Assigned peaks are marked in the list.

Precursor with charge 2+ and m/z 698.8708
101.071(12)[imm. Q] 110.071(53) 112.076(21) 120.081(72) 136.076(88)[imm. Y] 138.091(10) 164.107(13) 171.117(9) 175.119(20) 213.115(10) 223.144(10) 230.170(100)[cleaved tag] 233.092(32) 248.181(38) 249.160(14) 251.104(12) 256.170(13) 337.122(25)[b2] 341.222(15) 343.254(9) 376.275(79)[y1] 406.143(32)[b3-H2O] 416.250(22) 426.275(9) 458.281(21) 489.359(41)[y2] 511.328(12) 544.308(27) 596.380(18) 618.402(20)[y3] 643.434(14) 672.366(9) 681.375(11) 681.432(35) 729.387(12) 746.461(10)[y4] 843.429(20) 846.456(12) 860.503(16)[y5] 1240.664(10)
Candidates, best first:
  [Acetyl]-MYSLNQEIK[TMT6plex]	99%
Mods: acetylation on the N-terminus and a TMT 6/10/11-plex tag on K9 | Theoretical neutral mass: 1395.7271 Da | Explained intensity: 42% | From protein: Dual specificity protein phosphatase 19 (DUSP19, Q8WTR2) | Residues: 1-9 | Taxon: Homo sapiens | Measured neutral mass: 1395.727 Da | Order not shown by the fragments: M1-Y2, S3-L4

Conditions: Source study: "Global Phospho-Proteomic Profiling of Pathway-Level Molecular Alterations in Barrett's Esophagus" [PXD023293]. Sample: Homo sapiens. Sample details: material: esophageal biopsy; multiplexed: Barrett's esophagus, paired adjacent normal and non-Barrett's control biopsies. The protease used was trypsin. Acquired on Q Exactive HF-X. Peaks come from MaxQuant's processed lists, in which most multiply charged fragments are given as 1+.